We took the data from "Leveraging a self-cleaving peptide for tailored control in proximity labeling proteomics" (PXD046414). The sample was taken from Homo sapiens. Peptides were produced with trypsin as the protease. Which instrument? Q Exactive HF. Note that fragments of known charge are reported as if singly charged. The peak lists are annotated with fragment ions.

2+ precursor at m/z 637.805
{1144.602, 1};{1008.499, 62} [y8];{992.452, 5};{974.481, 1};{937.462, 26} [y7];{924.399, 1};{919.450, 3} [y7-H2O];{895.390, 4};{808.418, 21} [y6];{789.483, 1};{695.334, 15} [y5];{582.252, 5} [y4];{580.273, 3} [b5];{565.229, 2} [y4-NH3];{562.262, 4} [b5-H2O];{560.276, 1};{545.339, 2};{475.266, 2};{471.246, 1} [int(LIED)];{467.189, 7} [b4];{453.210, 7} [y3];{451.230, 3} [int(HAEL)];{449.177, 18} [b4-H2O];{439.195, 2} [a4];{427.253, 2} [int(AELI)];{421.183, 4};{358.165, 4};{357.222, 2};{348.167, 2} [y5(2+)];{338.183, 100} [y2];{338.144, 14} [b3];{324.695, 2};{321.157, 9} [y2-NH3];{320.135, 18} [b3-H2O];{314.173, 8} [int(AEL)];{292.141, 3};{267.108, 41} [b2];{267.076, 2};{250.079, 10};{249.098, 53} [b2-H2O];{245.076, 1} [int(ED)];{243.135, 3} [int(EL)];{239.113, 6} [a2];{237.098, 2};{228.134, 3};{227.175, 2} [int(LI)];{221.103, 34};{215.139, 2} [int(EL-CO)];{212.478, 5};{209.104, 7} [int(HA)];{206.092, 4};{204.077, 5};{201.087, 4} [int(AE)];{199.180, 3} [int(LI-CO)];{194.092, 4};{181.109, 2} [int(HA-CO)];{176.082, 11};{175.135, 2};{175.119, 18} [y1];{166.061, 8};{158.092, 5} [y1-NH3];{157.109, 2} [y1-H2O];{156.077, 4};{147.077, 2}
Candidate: EHAELIEDYR
Confidence: near certain, 99%
Not ruled out: n/a
Molecular formula: C55H83N15O20 | Calculated mass: 1273.5939 Da | Intensity explained: 79% | Cleavages seen: 8 of 9 | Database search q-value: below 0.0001 | Protein: Histone-lysine N-methyltransferase 2C (KMT2C, Q8NEZ4) | Protein positions: 3257-3266 | Measured neutral mass: 1273.595 Da | Stretches of unproven order: E1-H2